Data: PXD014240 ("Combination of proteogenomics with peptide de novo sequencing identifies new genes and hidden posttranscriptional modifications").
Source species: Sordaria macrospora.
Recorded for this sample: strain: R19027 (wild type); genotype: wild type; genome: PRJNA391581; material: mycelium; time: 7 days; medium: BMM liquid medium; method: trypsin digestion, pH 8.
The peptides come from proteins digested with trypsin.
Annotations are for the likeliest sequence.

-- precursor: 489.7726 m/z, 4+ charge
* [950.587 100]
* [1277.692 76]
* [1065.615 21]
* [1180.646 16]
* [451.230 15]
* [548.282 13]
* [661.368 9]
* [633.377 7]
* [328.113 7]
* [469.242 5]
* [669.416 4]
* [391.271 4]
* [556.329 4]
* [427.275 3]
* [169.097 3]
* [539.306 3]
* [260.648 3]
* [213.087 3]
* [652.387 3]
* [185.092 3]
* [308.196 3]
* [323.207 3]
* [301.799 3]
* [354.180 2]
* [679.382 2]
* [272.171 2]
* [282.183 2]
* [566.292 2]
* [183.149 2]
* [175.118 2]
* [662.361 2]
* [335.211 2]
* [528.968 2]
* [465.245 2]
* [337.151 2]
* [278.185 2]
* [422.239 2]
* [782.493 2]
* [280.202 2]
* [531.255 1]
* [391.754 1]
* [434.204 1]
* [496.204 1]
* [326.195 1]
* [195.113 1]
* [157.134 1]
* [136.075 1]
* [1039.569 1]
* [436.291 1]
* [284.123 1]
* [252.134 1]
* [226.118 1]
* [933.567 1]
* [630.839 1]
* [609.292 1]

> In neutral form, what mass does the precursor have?
Multiplying (m/z − 1.00728) by 4 gives a neutral mass of 1955.061 Da.

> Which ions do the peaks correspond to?
175.118 is y1, 272.171 is y2, 556.329 is y5, 669.416 is y6, 335.211 is y6²⁺, 782.493 is y7, 391.754 is y7²⁺, 427.275 is y8²⁺, 950.587 is y9, 1065.615 is y10, 1180.646 is y11, 1277.692 is y12, 528.968 is y15³⁺, 469.242 is b4, 566.292 is b5, 679.382 is b6, 539.306 is y5-NH3, 652.387 is y6-NH3, 933.567 is y9-NH3, 630.839 is y12-NH3²⁺, 354.180 is b3-H2O, 451.230 is b4-H2O, 226.118 is b4-H2O²⁺, 548.282 is b5-H2O, 661.368 is b6-H2O, 662.361 is b6-NH3, 169.097 is int PA, 185.092 is int PD-CO, 195.113 is int PP, 213.087 is int PD, 282.183 is int PAI, 284.123 is int DPA, 308.196 is int PPI, 323.207 is int KPP, 328.113 is int PDD, 436.291 is int KPPI, 496.204 is int PDDPA, 609.292 is int PDDPAI

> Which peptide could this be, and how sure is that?
ENKPPIPDDPAILGARPR (near certain, 99%)

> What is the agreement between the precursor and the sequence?
Error in ppm: +1.2 (calculated m/z 489.7720).

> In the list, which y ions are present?
y1, y2, y5, y6, y7, y8, y9, y10, y11, y12 and y15.